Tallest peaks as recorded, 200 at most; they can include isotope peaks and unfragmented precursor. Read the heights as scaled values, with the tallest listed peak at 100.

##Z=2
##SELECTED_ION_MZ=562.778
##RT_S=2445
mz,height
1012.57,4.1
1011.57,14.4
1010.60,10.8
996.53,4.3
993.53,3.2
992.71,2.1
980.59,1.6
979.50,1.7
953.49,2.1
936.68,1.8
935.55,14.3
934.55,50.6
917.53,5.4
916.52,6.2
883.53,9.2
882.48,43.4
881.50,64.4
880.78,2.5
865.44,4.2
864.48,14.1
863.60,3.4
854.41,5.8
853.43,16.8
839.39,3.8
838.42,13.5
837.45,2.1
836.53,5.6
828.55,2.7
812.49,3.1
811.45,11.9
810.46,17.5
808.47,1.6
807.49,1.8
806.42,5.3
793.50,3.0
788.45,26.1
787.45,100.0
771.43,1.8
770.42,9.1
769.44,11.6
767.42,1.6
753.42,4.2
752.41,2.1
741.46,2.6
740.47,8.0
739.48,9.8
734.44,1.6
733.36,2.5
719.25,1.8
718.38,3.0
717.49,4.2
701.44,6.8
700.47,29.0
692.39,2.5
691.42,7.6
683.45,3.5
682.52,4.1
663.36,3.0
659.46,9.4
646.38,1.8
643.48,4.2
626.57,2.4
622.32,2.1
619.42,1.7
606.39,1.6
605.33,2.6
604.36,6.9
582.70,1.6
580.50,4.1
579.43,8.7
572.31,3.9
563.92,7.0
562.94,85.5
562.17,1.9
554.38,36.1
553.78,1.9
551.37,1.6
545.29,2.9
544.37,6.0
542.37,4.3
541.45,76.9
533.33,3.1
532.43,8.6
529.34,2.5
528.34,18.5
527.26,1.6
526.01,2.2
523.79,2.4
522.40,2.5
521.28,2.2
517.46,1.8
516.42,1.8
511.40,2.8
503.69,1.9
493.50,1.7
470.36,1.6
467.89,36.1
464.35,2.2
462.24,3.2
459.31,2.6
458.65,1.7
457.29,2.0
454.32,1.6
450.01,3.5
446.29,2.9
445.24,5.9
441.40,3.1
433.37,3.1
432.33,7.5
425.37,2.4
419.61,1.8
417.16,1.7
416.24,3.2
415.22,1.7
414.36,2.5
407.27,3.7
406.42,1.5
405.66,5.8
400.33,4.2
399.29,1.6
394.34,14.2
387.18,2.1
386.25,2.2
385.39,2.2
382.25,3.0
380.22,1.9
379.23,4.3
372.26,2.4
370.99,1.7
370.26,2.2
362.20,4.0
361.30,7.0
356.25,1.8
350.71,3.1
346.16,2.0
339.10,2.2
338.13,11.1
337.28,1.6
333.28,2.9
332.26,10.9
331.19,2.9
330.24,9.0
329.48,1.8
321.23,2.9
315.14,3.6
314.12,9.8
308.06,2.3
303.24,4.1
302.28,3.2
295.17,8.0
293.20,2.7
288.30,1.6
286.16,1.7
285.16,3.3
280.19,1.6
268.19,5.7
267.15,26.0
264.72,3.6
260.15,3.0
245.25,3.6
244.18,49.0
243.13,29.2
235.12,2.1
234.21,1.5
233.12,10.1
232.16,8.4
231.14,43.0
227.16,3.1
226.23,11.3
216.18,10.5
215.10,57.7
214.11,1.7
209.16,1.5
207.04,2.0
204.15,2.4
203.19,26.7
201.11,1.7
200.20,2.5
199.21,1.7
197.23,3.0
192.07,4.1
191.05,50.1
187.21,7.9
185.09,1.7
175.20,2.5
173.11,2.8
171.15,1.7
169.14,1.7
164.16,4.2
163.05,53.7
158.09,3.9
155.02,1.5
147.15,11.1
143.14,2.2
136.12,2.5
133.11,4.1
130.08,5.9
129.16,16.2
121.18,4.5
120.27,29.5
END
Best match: (carb)-FFSGDRGAPK (90%)
Mods: carbamylation on the N-terminus
Molecular formula: C50H73N15O15
Share of listed intensity explained: 43%
Backbone bonds with an ion: 9 of 9
Protein: Myelin basic protein (Mbp, P04370)
Observed mass: 1123.541 Da
Peak assignments:
- 787.45: y8
- 881.50: b8
- 163.05: a1
- 934.55: y9
- 191.05: b1
- 244.18: y2
- 882.48: b8 M+1
- 467.89: y9^2+
- 120.27: immonium F
- 700.47: y7
- 788.45: y8 M+1
- 528.34: y5
- 810.46: b7
- 853.43: a8
- 129.16: y1-18
- 935.55: y9 M+1
- 394.34: y8^2+
- 864.48: b8-17
- 811.45: b7 M+1
- 769.44: y8-18
- 226.23: y2-18
- 338.13: b2
- 147.15: y1
- 701.44: y7 M+1
- 916.52: y9-18
- 643.48: y6
- 753.42: b6
- 865.44: b8-17 M+1
- 407.27: b3-18
- 529.34: y5 M+1
- 372.26: y4

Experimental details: The sample material stems from Mus musculus. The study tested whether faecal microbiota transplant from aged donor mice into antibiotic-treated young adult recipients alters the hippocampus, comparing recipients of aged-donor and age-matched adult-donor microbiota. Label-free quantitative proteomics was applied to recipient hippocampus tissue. Proteins were subjected to digestion with trypsin. The fragmentation method was HCD, and the measurements were made on Orbitrap Fusion ETD. Fragment tolerance: 0.5 m/z.